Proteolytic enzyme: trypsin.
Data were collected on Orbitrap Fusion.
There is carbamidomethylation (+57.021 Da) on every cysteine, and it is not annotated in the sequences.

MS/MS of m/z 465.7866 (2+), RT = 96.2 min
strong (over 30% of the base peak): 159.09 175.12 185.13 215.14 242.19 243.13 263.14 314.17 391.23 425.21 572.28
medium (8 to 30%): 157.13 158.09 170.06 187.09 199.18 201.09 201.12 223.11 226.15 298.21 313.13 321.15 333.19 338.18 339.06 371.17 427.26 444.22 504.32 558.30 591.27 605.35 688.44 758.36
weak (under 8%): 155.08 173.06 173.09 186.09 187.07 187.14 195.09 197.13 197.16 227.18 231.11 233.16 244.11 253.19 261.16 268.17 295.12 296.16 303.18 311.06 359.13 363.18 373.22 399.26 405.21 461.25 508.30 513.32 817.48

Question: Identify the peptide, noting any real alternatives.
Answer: IEAIIKPF [99%]

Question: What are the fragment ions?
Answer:
* 215.14 = a2
* 243.13 = b2
* 263.14 = y2
* 296.16 = b3-H2O
* 298.21 = int. AII
* 314.17 = b3
* 373.22 = y3-H2O
* 391.23 = y3
* 427.26 = b4
* 504.32 = y4
* 688.44 = y6
* 817.48 = y7

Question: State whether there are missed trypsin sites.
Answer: Missed cleavages: none.

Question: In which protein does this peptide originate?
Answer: Nitrogen regulatory protein P-II (glnB-1, Q5LR38, Ruegeria pomeroyi), residues 4 to 11; number of other genes with the same peptide: 2.

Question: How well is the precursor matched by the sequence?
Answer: Error in ppm: 0.0 (calculated m/z 465.7866).

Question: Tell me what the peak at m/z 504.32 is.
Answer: The identity of the m/z 504.32 peak is y4: the last 4 residues (IKPF), charge 1+.